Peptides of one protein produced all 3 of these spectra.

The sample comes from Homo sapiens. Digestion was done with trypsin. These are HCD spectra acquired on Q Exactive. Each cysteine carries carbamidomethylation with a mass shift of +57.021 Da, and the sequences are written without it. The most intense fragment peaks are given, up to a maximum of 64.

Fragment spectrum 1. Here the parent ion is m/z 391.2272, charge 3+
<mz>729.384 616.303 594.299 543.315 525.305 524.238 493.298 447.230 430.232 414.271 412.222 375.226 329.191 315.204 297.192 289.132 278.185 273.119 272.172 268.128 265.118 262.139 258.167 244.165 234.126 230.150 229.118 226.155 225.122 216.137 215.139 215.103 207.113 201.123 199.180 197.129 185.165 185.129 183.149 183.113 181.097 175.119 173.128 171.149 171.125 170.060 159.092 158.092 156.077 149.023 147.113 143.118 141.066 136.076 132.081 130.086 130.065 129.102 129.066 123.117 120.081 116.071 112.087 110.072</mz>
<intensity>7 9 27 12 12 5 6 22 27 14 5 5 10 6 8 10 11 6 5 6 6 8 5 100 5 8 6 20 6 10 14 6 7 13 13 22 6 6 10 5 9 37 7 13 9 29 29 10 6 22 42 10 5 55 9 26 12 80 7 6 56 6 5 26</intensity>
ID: SKVDISQGIPK (99%)
Peak labels:
mz,ion
244.165,y2
129.102,y1-H2O
147.113,y1
430.232,b4
130.086,y1-NH3
226.155,y2-H2O
414.271,y4
525.305,b5-H2O
543.315,b5
216.137,b2
297.192,b3-H2O
273.119,SQG internal
315.204,b3
412.222,b4-H2O

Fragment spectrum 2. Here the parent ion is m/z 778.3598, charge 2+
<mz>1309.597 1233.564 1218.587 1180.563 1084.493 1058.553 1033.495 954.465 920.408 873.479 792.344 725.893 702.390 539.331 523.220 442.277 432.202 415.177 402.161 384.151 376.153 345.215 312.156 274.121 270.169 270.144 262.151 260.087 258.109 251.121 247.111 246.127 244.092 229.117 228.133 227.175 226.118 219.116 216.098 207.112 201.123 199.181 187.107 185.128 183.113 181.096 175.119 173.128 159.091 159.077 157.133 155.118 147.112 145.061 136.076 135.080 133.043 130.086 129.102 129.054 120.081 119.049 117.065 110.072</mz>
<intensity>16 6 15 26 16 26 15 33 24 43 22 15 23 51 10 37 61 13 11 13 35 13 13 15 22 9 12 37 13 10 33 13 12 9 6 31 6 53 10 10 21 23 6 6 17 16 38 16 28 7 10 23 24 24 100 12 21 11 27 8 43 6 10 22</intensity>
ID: M(+15.99)VEFLQCTVPCR (99%)
Peak labels:
mz,ion
432.202,y3
219.116,a2
120.081,F immonium
175.119,y1
376.153,b3
247.111,b2
1180.563,y9
920.408,y7
792.344,y6
133.043,C(cam) immonium
183.113,b2-CH4SO
1309.597,y10
1033.495,y8
415.177,y3-NH3
312.156,b3-CH4SO
523.220,b4

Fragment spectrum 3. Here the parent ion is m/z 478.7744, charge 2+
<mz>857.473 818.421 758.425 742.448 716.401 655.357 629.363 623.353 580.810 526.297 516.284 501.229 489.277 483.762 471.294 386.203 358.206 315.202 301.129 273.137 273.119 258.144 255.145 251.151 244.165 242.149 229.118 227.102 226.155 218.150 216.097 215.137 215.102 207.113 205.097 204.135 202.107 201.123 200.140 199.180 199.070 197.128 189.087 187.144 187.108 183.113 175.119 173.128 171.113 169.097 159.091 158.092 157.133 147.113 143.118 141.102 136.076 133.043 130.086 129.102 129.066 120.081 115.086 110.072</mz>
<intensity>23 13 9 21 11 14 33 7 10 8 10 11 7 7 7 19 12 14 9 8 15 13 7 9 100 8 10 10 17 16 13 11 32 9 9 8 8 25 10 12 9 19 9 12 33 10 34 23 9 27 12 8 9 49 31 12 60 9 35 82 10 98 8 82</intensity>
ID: VDISQGIPK (99%)
Peak labels:
mz,ion
244.165,y2
129.102,y1-H2O
147.113,y1
130.086,y1-NH3
629.363,y6
187.108,a2
215.102,b2
857.473,y8
742.448,y7
386.203,ISQG internal
226.155,y2-H2O
273.119,SQG internal

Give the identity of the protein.
60S ribosomal export protein NMD3 (NMD3, Q96D46).

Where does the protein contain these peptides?
SKVDISQGIPK (38-48), VDISQGIPK (40-48), MVEFLQCTVPCR (208-219).

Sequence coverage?
Together they cover 23 out of 503 residues (5%).